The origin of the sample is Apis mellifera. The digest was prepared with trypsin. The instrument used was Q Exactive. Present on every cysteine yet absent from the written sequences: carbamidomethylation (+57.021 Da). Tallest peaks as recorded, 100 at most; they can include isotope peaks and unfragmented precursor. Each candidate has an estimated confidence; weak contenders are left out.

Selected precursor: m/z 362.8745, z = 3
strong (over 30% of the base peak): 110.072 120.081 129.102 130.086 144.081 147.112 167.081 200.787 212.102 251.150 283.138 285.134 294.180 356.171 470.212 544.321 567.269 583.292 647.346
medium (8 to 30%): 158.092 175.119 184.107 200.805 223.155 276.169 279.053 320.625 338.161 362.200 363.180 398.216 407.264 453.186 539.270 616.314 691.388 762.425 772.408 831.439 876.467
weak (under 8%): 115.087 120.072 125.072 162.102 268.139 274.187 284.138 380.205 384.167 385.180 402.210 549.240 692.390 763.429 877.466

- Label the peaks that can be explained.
  147.112 -> y1; 294.180 -> y2; 407.264 -> y3; 544.321 -> y4; 691.388 -> y5; 762.425 -> y6; 876.467 -> y7; 129.102 -> y1-18; 130.086 -> y1-17; 276.169 -> y2-18; 283.138 -> int(PNA); 356.171 -> int(AFH); 398.216 -> int(FHI); 470.212 -> int(NAFH); 110.072 -> imm H; 120.081 -> imm F; 692.390 -> y5 13C; 763.429 -> y6 13C; 877.466 -> y7 13C

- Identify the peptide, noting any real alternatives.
  LPNAFHIFK [confident]

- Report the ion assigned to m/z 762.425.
  Ion: y6. m/z: 762.425. Corresponds to the last 6 residues (AFHIFK), charge 1+.

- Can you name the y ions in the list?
  y1, y2, y3, y4, y5, y6 and y7.

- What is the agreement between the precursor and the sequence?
  Theoretical m/z 362.8747; mass error -0.5 ppm.